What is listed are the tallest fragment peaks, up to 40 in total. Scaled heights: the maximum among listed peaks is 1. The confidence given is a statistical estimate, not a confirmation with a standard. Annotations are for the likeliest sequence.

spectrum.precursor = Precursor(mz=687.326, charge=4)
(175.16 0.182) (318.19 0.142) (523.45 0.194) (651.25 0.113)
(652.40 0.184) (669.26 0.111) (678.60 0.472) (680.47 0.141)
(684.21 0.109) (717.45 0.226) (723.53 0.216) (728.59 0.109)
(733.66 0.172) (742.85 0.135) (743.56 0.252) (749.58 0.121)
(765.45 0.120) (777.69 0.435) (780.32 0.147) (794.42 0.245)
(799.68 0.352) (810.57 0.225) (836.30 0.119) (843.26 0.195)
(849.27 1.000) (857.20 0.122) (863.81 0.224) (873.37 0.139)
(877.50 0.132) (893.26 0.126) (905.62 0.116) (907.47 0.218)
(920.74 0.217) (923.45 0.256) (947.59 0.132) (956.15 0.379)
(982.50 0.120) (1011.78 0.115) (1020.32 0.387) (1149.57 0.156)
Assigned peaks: 175.16 is y1, 523.45 is y4, 652.40 is y5, 723.53 is y6, 794.42 is y7, 923.45 is y8, 678.60 is y12 2+, 742.85 is y13 2+, 799.68 is y14 2+, 863.81 is y15 2+, 920.74 is y16 2+, 956.15 is y17 2+, 1020.32 is y18 2+, 777.69 is y20 3+, 810.57 is y21 3+, 318.19 is b3, 836.30 is b7, 907.47 is b8, 1149.57 is b10
Top hit: AMDVYQKALELESGC[Carbamidomethyl]KEAAEGYQR - very high, 99%
Mods: carbamidomethylation on C15
Backbone bonds with an ion: 15 of 23
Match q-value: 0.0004
From protein: Stress-induced-phosphoprotein 1 (STIP1, A0ABM5F4K1)
Taxon: Pogona vitticeps
Residues whose order the peaks leave open: A1-D3, Y5-Q6, S13-K16, G21-Q23

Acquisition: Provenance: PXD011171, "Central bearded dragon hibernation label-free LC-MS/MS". In terms of species, the sample is from Pogona vitticeps. The peptides result from digestion with trypsin. Acquired on Orbitrap Fusion Lumos. Fragments were measured at unit resolution, so match them within 0.5 m/z.